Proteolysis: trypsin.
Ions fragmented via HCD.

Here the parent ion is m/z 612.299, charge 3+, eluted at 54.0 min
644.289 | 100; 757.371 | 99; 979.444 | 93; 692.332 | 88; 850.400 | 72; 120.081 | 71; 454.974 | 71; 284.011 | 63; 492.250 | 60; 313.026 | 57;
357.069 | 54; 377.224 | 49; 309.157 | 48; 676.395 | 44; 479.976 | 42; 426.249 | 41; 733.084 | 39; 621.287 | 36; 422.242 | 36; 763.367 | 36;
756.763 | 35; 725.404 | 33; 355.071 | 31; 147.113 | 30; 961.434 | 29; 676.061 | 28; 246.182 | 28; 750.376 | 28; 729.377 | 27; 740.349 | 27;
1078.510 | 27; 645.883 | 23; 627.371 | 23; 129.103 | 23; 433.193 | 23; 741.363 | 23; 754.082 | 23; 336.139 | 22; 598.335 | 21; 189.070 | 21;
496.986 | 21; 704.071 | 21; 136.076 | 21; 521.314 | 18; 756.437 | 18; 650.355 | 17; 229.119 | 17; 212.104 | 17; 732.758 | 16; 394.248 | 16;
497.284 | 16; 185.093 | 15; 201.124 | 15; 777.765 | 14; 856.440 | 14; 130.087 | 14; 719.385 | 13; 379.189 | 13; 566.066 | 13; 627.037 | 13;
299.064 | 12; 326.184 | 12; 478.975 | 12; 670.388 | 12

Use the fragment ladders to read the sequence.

The precursor's neutral mass is 1833.875 Da, given m/z 612.299 and charge 3+.

y ladder (C-terminus first), start = water + proton (19.018):
y1 147.113: +128.095 = K
y2 246.182: +99.069 = V
y3 377.224: +131.042 = M
y4 492.250: +115.026 = perhaps D
y5 621.287: +129.037 = E
y6 692.332: +71.045 = A
y7 763.367: +71.035 = A
y8 850.400: +87.033 = S
y9 979.444: +129.044 = E
y10 1078.510: +99.066 = V
Taking the last y ion from MH+ leaves 756.37 = unidentified residues

b series, N-terminal residue first, counted from a proton (1.007):
b2 189.070: +188.063 = maybe G + M, or S + T; order not shown
b3 336.139: +147.069 = F
b4 433.193: +97.054 = P
b6 644.289: +211.096 = maybe N + P; order not shown
b7 757.371: +113.082 = L/I
b8 856.440: +99.069 = V

Partial sequence: (188.063 Da)FP(211.096 Da)LVESAAE(115.026 Da)MVK. Any L could be I.

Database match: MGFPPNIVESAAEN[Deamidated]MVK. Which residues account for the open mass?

188.063 Da is MG, whose residues add up to 188.062.
211.096 Da is PN, whose residues add up to 211.096.
115.026 Da is N[Deamidated], whose residues add up to 115.027.
The peptide's calculated mass is 1833.864 Da.

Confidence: confident, 99%
Ion assignments: 644.289 -> b6+ | 757.371 -> b7+ | 979.444 -> y9+ | 692.332 -> y6+ | 850.400 -> y8+ | 120.081 -> Imm-F | 492.250 -> y4+ | 377.224 -> y3+ | 309.157 -> int PPN | 621.287 -> y5+ | 422.242 -> int PPNI | 763.367 -> y7+ | 147.113 -> y1+ | 961.434 -> y9-H2O+ | 246.182 -> y2+ | 750.376 -> y14++ | 729.377 -> a7+ | 740.349 -> b7-NH3+ | 1078.510 -> y10+ | 129.103 -> y1-H2O+ | 433.193 -> b4+ | 336.139 -> b3+ | 189.070 -> b2+ | 521.314 -> int PPNIV | 650.355 -> int PPNIVE | 229.119 -> int VE | 212.104 -> int PN | 201.124 -> int VE-CO | 856.440 -> b8+ | 130.087 -> y1-NH3+